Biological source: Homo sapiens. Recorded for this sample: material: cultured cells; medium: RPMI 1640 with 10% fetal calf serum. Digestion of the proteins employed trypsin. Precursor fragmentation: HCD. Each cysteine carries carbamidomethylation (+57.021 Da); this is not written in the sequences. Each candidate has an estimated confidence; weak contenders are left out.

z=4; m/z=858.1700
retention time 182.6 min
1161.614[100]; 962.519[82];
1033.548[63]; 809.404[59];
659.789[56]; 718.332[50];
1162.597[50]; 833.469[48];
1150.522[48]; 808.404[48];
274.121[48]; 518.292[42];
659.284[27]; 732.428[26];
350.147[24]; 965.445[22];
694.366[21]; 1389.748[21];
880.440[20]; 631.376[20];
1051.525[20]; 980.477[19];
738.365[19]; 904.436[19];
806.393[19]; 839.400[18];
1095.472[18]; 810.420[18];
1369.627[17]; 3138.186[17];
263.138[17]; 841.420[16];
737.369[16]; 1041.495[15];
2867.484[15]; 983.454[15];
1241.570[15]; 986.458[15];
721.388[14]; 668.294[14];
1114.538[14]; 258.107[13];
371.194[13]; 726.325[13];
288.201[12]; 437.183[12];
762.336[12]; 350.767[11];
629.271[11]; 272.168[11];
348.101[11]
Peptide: YWSQQIEESTTVVTTQSAEVGAAETTLTELR picked at isotope +1 (possible); or YWSQQIEESTTVVTTQ(deam)SAEVGAAETTLTELR (unlikely); or YWSQQ(deam)IEESTTVVTTQSAEVGAAETTLTELR (unlikely); or YWSQ(deam)QIEESTTVVTTQSAEVGAAETTLTELR (unlikely)
Protein match: Keratin, type I cytoskeletal 18 (KRT18, P05783)
Assignments for the first candidate: 288.201 = y2, 350.147 = b2, 371.194 = internal QIE, 437.183 = b3, 518.292 = y4, 631.376 = y5, 732.428 = y6, 806.393 = b6, 833.469 = y7, 880.440 = y17-NH3^2+, 962.519 = y8, 1033.548 = y9, 1161.614 = y11, 1389.748 = y13